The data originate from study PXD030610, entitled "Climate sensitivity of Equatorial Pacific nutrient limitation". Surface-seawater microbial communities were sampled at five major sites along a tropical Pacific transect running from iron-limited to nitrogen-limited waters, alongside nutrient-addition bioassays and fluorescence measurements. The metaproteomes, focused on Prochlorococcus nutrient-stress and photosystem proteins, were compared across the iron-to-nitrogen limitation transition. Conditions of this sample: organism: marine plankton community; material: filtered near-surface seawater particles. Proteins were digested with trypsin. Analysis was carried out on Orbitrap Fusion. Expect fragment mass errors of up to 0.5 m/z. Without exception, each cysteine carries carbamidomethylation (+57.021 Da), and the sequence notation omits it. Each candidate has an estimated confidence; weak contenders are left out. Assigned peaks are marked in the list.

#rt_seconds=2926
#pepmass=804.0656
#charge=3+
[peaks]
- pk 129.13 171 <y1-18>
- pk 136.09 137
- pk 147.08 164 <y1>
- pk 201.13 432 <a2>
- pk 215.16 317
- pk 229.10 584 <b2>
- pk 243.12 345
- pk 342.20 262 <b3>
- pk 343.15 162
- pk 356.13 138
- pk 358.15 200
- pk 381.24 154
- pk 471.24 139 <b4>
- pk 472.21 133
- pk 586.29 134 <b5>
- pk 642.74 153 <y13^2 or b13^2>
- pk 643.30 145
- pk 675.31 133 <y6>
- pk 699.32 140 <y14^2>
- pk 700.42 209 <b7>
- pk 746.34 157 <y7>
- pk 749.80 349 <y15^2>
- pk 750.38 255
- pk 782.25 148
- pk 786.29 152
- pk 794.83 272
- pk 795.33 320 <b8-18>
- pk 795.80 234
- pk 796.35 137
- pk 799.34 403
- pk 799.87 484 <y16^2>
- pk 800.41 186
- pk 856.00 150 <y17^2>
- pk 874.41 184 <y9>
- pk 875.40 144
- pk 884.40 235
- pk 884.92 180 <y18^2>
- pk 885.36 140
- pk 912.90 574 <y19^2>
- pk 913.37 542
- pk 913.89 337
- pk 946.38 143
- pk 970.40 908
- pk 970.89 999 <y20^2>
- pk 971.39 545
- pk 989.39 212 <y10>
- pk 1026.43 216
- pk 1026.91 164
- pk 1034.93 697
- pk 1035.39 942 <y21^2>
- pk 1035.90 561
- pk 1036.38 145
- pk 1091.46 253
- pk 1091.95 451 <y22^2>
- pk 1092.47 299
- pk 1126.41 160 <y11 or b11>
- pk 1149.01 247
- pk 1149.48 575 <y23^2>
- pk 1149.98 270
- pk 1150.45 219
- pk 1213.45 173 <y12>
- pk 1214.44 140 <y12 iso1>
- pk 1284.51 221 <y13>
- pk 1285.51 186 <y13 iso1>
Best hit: IDIEDGGIVTIASHDGAAAEEAQK (high, 99%)
Mods: none
Elemental formula: C101H164N28O40
Precursor error: +3.7 ppm
Share of listed intensity explained: 48%
Measured neutral mass: 2409.175 Da